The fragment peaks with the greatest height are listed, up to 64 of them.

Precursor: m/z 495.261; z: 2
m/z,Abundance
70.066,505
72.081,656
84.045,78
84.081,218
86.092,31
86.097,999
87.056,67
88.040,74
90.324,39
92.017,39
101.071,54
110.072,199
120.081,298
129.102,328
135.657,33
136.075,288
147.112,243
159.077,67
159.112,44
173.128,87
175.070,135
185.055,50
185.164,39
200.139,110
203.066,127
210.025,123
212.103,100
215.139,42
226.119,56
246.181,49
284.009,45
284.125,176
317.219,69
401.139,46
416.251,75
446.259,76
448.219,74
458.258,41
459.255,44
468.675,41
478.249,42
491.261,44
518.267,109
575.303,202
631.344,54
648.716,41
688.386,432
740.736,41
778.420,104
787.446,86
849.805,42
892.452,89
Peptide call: DSVLEEAVK, 0.99
Mods: none | Elemental formula: C42H72N10O17 | Bonds covered: 7 of 8 | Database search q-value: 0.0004 | Measured neutral mass: 988.507 Da | Stretches of unproven order: D1-S2
Identified fragments:
86.10,immonium L/I
72.08,immonium V
688.39,y6
129.10,y1-H2O
147.11,y1
84.08,immonium K-NH3
575.30,y5
284.13,b3-H2O
175.07,a2
203.07,b2
787.45,y7
84.05,immonium E-H2O
446.26,y4
88.04,a1
317.22,y3
185.06,b2-H2O
246.18,y2

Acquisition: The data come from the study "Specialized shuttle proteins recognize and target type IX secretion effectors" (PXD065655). The sample was taken from Flavobacterium johnsoniae. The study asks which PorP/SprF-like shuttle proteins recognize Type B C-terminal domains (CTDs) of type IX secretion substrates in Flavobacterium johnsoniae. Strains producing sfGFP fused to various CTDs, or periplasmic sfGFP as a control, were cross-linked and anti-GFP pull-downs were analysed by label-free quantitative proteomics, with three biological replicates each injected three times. Sample details: strain: CJ1827 (streptomycin-resistant derivative of ATCC 17061); material: cell lysate; medium: Casitone Yeast Extract (CYE); extract: anti-GFP co-immunoprecipitation after DSSO cross-linking. Protein cleavage by trypsin. MS instrument: Q Exactive Plus. Note that fragments of known charge are reported as if singly charged.